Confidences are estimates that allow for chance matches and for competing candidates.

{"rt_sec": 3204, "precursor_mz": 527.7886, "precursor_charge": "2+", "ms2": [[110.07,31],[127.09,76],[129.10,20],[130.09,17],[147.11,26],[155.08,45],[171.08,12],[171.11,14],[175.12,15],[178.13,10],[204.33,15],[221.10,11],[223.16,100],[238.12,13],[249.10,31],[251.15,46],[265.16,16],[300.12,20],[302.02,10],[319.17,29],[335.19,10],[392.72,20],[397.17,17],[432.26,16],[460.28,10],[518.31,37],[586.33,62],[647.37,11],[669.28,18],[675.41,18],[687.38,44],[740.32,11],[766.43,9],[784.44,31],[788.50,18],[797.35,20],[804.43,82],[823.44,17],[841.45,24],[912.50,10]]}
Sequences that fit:
1) HIVNMAIEK: 0.70
Explained peaks:
147.11 y1
460.28 y4
804.43 y7
251.15 b2
129.10 y1-H2O
130.09 y1-NH3
223.16 a2
110.07 Imm-H

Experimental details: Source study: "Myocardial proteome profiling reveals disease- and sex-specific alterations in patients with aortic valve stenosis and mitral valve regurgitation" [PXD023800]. Organism(s): Homo sapiens. Experimental condition: run type: pooled QC; method: Q Exactive HF-X, label-free data-dependent acquisition, unfractionated. The protein sample was treated with trypsin for digestion. Fragmentation: HCD.